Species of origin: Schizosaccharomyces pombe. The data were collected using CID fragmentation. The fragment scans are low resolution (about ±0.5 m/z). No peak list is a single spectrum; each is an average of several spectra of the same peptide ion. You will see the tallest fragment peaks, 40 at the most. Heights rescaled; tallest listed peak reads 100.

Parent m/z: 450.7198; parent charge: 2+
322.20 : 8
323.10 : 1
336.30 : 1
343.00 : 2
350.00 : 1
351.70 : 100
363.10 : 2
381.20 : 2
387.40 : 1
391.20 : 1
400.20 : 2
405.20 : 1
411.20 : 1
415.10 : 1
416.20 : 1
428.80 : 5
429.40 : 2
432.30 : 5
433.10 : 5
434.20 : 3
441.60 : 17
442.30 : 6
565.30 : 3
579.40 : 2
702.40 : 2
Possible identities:
1) TPHNEFR | 0.95
Calculated mass: 899.4250 Da | Matched intensity: 78% | Bonds covered: 3 of 6 | Source protein: Thioredoxin domain-containing protein C21C3.12c (SPBC21C3.12c, Q9P7L1) | Residues: 74-80 | Stretches of unproven order: T1-P2, N4-E5, F6-R7
Matched peaks:
322.20 : 8 <y(2)>
323.10 : 1 <unassigned>
336.30 : 1 <unassigned>
343.00 : 2 <unassigned>
350.00 : 1 <unassigned>
351.70 : 100 <y(5)^2+>
363.10 : 2 <unassigned>
381.20 : 2 <unassigned>
387.40 : 1 <unassigned>
391.20 : 1 <unassigned>
400.20 : 2 <unassigned>
405.20 : 1 <unassigned>
411.20 : 1 <unassigned>
415.10 : 1 <unassigned>
416.20 : 1 <unassigned>
428.80 : 5 <unassigned>
429.40 : 2 <unassigned>
432.30 : 5 <b(4)-18>
433.10 : 5 <unassigned>
434.20 : 3 <unassigned>
441.60 : 17 <parent-18^2+>
442.30 : 6 <unassigned>
565.30 : 3 <y(4)>
579.40 : 2 <b(5)>
702.40 : 2 <y(5)>